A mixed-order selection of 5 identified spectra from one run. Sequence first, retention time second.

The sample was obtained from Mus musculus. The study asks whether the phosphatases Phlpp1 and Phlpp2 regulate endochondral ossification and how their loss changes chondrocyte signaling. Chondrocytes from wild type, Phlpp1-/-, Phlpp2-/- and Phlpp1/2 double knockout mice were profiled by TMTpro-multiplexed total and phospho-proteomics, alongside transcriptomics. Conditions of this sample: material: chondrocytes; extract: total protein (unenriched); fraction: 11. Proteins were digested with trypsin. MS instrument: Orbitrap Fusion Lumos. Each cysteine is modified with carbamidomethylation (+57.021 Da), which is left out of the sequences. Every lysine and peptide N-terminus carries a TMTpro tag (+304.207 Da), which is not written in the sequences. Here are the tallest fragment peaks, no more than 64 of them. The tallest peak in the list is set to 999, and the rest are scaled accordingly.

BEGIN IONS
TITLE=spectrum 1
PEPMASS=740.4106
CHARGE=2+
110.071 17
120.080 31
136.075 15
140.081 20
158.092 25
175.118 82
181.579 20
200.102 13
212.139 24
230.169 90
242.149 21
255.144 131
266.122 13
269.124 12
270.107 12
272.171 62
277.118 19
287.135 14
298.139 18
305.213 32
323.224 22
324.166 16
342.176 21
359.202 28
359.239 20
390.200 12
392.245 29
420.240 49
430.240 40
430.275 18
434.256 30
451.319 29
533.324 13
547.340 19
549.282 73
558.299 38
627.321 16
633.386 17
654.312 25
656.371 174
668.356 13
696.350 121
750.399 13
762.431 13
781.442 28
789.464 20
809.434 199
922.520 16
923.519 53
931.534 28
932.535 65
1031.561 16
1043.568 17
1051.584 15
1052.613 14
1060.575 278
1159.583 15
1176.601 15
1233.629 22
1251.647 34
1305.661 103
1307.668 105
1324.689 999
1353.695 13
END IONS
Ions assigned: 175.118 (y1 +R), 272.171 (y2 +P), 359.202 (y3 +S), 430.240 (y4 +A), 558.299 (y5 +Q), 931.534 (y8 +FLI), 1060.575 (y9 +E), 420.240 (b1 +D), 549.282 (b2 +E), 696.350 (b3 +F), 809.434 (b4 +L), 922.520 (b5 +I), 158.092 (y1-NH3), 255.144 (y2-NH3), 342.176 (y3-NH3), 392.245 (a1), 668.356 (a3), 781.442 (a4), 269.124 (QAS-H2O internal), 287.135 (QAS internal), 390.200 (EFL internal), 120.080 (immonium F), 305.213 (tag ion)
Best hit: DEFLIQASPR (prob. 99%)
Looks chimeric with: EIIEVQKDPEALAR [z=3] - 359.239 (y3), 430.275 (y4), 547.340 (b2), 656.371 (y6), 789.464 (b4)
Elution time: 79.5 minutes

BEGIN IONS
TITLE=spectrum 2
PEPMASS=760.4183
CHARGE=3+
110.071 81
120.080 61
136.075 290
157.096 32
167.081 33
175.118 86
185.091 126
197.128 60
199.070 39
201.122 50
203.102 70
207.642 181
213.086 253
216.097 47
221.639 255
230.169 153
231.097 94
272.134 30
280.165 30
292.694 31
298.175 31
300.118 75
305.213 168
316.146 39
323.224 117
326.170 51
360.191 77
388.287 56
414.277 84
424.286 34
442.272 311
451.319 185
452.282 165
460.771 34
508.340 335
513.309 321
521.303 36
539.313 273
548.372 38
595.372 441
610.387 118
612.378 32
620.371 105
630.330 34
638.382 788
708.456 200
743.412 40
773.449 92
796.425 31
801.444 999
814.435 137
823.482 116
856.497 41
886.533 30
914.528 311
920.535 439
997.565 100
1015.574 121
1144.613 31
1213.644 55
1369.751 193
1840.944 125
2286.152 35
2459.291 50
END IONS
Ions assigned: 451.319 (y1 +K), 508.340 (y2 +G), 595.372 (y3 +S), 708.456 (y4 +L), 823.482 (y5 +D), 920.535 (y6 +P), 460.771 (y6++), 452.282 (b1 +F), 539.313 (b2 +S), 638.382 (b3 +V), 801.444 (b4 +Y), 914.528 (b5 +I), 1015.574 (b6 +T), 1144.613 (b7 +E), 521.303 (b2-H2O), 620.371 (b3-H2O), 997.565 (b6-H2O), 1213.644 (b8-H2O), 424.286 (a1), 610.387 (a3), 773.449 (a4), 886.533 (a5), 185.091 (PD-CO internal), 201.122 (LS internal), 203.102 (TE-CO internal), 213.086 (PD internal), 216.097 (SQ internal), 231.097 (TE internal), 326.170 (PDL internal), 120.080 (immonium F), 136.075 (immonium Y), 305.213 (tag ion)
Best hit: FSVYITESQPDLSGK (prob. 99%)
Elution time: 99.3 minutes

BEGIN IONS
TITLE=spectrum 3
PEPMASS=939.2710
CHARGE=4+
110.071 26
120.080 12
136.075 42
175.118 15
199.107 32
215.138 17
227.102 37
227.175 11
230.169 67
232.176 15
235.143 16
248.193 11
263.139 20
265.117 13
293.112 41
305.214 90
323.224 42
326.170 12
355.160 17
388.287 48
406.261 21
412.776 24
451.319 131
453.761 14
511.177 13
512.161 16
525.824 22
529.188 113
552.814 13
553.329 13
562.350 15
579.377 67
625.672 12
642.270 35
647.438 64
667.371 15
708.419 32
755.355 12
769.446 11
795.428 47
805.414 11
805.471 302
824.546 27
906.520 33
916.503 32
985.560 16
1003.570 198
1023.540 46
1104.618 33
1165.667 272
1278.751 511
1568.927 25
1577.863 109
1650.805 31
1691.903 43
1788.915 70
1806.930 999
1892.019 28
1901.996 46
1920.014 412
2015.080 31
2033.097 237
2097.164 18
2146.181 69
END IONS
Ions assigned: 451.319 (y1 +K), 579.377 (y2 +Q), 708.419 (y3 +E), 805.471 (y4 +P), 906.520 (y5 +T), 453.761 (y5++), 1003.570 (y6 +P), 1104.618 (y7 +T), 552.814 (y7++), 824.546 (b2 +SK), 412.776 (b2++), 525.824 (b4++ +PE), 1165.667 (b5 +D), 1278.751 (b6 +L), 1577.863 (b9 +PSD), 1691.903 (b10 +N), 1806.930 (b11 +D), 1920.014 (b12 +I), 2033.097 (b13 +L), 2146.181 (b14 +I), 562.350 (y2-NH3), 985.560 (y6-H2O), 1788.915 (b11-H2O), 1901.996 (b12-H2O), 2015.080 (b13-H2O), 1892.019 (a12), 199.107 (TP internal), 215.138 (LT internal), 227.102 (PE internal), 227.175 (IL internal), 235.143 (VY-CO internal), 263.139 (VY internal), 265.117 (YE-CO internal), 293.112 (YE internal), 326.170 (DLP internal), 355.160 (PEQ internal), 529.188 (PSDND internal), 642.270 (PSDNDI internal), 136.075 (immonium Y), 305.214 (tag ion)
Best hit: SKPEDLPSDNDILIVYELTPTPEQK (prob. 99%)
Elution time: 110.0 minutes

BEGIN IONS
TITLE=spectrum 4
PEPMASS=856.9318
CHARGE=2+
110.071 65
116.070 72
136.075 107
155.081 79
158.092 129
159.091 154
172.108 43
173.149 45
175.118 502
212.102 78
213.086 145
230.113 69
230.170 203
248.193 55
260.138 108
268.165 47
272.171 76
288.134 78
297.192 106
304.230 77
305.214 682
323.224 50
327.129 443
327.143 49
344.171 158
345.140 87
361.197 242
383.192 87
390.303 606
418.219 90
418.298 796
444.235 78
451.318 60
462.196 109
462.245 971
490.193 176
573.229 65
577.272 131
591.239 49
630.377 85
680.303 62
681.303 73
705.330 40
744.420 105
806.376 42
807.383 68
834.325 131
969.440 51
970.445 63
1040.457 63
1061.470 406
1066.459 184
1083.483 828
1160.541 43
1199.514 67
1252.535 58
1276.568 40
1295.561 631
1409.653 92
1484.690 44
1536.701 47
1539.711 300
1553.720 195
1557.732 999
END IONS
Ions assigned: 175.118 (y1 +R), 361.197 (y2 +W), 462.245 (y3 +T), 577.272 (y4 +D), 705.330 (y5 +Q), 806.376 (y6 +T), 969.440 (y7 +Y), 1083.483 (y8 +N), 1295.561 (y10 +PD), 418.298 (b1 +L), 630.377 (b3 +PD), 744.420 (b4 +N), 158.092 (y1-NH3), 344.171 (y2-NH3), 444.235 (y3-H2O), 1066.459 (y8-NH3), 390.303 (a1), 212.102 (TQ-H2O internal), 213.086 (PD internal), 230.113 (TQ internal), 260.138 (TW-CO internal), 288.134 (TW internal), 327.129 (PDN internal), 345.140 (TQD internal), 490.193 (PDNY internal), 591.239 (PDNYT internal), 136.075 (immonium Y), 159.091 (immonium W), 305.214 (tag ion)
Best hit: LPDNYTQDTWR (prob. 99%)
Elution time: 75.7 minutes

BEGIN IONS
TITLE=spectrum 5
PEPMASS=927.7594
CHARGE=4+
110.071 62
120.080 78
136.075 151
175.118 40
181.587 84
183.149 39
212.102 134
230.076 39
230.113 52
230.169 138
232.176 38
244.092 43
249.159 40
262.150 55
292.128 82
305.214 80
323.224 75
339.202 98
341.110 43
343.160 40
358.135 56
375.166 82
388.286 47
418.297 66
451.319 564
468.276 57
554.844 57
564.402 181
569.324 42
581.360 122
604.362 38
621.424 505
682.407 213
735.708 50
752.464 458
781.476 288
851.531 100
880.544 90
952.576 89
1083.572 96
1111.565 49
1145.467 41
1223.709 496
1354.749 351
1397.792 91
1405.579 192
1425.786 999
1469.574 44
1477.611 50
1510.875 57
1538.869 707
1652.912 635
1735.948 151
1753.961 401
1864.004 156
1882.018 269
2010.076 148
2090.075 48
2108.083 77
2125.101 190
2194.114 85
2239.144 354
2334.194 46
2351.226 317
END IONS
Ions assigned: 451.319 (y1 +K), 564.402 (y2 +L), 621.424 (y3 +G), 752.464 (y4 +M), 851.531 (y5 +V), 952.576 (y6 +T), 418.297 (b1 +L), 554.844 (b4++ +KEE), 1223.709 (b5 +D), 1354.749 (b6 +M), 1425.786 (b7 +A), 1538.869 (b8 +L), 1652.912 (b9 +N), 1753.961 (b10 +T), 1882.018 (b11 +Q), 2010.076 (b12 +Q), 2125.101 (b13 +D), 2239.144 (b14 +N), 468.276 (y6-NH3++), 1735.948 (b10-H2O), 1864.004 (b11-H2O), 2108.083 (b13-NH3), 1111.565 (b14-NH3++), 1397.792 (a7), 1510.875 (a8), 212.102 (TQ-H2O internal), 230.076 (DN internal), 230.113 (TQ internal), 244.092 (QD internal), 292.128 (YQ internal), 343.160 (DNI internal), 358.135 (QDN internal), 136.075 (immonium Y), 305.214 (tag ion)
Best hit: LKEEDMALNTQQDNILYQTVMGLK (prob. 99%)
Looks chimeric with: YTIVVSATASDAAPLQYLAPYSGCSM[Oxidation]GEYFR [z=4] - 175.118 (y1), 569.324 (b2), 682.407 (b3), 781.476 (b4), 880.544 (b5), 1469.574 (y12)
Elution time: 117.1 minutes